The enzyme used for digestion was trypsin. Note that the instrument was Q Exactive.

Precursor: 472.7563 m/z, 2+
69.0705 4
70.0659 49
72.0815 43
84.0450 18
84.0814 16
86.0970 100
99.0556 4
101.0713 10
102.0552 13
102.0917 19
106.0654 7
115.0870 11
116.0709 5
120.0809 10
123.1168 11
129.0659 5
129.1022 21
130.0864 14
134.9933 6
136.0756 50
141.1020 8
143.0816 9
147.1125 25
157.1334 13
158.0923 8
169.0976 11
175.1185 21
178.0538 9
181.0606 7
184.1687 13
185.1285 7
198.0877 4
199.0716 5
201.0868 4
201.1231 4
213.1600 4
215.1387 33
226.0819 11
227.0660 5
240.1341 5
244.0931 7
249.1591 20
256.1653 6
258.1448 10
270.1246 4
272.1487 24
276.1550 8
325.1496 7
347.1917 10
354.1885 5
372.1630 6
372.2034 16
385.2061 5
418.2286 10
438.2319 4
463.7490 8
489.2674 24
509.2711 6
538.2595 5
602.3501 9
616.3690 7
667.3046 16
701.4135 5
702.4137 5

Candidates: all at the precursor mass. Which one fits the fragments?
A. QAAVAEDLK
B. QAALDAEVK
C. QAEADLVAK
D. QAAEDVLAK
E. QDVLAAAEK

Option E, QDVLAAAEK. Count of matched b and y ions: 1 for A, 1 for B, 2 for C, 1 for D and 8 for E.

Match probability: 0.99
Peaks accounted for:
* 86.0970 = immonium L/I
* 72.0815 = immonium V
* 147.1125 = y1
* 489.2674 = y5
* 129.1022 = y1-H2O
* 84.0450 = immonium E-H2O
* 84.0814 = immonium K-NH3
* 130.0864 = y1-NH3
* 102.0552 = immonium E
* 226.0819 = b2-H2O
* 347.1917 = y3
* 101.0713 = a1
* 418.2286 = y4
* 258.1448 = y2-H2O
* 602.3501 = y6
* 276.1550 = y2
* 463.7490 = precursor-H2O++
* 244.0931 = b2
* 325.1496 = b3-H2O
* 256.1653 = internal-LAA
* 509.2711 = b5-H2O
* 701.4135 = y7
* 227.0660 = b2-NH3
* 438.2319 = b4-H2O